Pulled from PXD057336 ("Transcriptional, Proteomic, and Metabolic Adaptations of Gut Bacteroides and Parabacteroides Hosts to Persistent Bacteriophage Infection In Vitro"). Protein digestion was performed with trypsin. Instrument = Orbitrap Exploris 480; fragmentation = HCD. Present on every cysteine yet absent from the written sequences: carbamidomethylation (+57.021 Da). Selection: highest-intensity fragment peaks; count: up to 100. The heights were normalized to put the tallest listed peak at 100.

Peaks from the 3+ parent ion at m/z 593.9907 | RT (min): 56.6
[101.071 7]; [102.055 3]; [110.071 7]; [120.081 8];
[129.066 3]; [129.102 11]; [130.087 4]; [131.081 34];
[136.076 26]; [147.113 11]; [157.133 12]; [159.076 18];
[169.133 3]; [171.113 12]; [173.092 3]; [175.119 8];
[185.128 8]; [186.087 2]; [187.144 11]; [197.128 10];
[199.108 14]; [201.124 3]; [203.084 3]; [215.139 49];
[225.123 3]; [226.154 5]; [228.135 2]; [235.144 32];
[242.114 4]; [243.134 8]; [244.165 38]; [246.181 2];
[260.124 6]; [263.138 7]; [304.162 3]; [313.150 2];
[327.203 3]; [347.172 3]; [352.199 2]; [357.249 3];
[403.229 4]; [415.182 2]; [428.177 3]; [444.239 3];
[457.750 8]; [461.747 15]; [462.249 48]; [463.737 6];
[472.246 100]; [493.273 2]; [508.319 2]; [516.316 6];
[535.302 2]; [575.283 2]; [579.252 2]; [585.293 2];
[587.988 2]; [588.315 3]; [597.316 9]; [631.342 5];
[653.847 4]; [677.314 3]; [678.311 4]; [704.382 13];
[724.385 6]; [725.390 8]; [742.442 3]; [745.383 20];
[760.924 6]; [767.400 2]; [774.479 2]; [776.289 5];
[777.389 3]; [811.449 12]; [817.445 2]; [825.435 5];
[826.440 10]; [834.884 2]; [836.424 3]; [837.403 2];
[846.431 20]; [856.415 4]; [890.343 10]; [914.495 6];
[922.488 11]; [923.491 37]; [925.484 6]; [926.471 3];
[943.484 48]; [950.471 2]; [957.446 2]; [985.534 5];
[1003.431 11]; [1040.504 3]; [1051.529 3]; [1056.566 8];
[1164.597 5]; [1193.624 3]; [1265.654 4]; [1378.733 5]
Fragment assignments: 147.113 = y1 +K, 244.165 = y2 +P, 357.249 = y3 +I, 742.442 = y7, 985.534 = y9 +DQ, 493.273 = y9(2+), 1056.566 = y10 +A, 1193.624 = y11 +H, 597.316 = y11(2+), 704.382 = y13(2+) +TL, 760.924 = y14(2+) +I, 811.449 = y15(2+) +T, 159.076 = b2 +SA, 260.124 = b3 +T, 129.102 = y1-18, 130.087 = y1-17, 226.154 = y2-18, 242.114 = b3-18, 131.081 = a2, 587.988 = precursor-18(3+), 588.315 = precursor-17(3+), 352.199 = int TLH, 101.071 = immonium Q, 110.071 = immonium H
Top hit: SATITLHADQGTQVIPK
Match confidence: high
PTMs: none | Mass error: -1.3 ppm | Share of listed intensity explained: 23% | Cleavages seen: 10 of 16 | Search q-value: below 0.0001 | Measured neutral mass: 1778.950 Da | Stretches of unproven order: S1-A2, T5-L6, D9-Q10, G11-V14
Apparently also in the isolation window: YVPTTDYVVK, charge 2, m/z 592.81; its peaks: 246.181 = y2, 263.138 = b2, 677.314 = b6, 724.385 = y6, 825.435 = y7, 922.488 = y8